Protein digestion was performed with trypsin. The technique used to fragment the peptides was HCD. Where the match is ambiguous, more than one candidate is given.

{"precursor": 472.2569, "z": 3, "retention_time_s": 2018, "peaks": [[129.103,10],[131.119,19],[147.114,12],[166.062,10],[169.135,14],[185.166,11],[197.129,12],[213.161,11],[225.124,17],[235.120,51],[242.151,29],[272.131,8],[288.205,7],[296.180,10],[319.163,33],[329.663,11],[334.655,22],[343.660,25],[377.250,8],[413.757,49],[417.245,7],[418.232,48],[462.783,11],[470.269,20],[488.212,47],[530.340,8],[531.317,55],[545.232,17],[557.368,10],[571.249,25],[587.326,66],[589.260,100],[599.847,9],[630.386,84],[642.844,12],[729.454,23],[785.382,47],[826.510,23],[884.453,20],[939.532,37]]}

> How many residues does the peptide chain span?
A total of 13 residues.

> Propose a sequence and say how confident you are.
RTDDTPVVLVGN[+0.9840]K
Match confidence: 0.99
Not ruled out: nothing close

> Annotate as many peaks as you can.
* 147.114 = y1
* 319.163 = y3
* 418.232 = y4
* 531.317 = y5
* 630.386 = y6
* 729.454 = y7
* 826.510 = y8
* 413.757 = y8^2+
* 488.212 = b4
* 589.260 = b5
* 343.660 = b6^2+
* 785.382 = b7
* 884.453 = b8
* 129.103 = y1-18
* 571.249 = b5-18
* 334.655 = b6-18^2+
* 169.135 = int. PV-28
* 185.166 = int. VL-28
* 197.129 = int. PV
* 213.161 = int. VL

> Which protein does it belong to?
GTP-binding protein Rit1 (RIT1, Q92963), residues 123 to 135.

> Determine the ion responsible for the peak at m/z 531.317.
The peak at m/z 531.317 comes from y5, that is, the last 5 residues (LVGNK), charge 1+.

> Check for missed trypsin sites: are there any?
No cut occurred after R1, so the count is 1.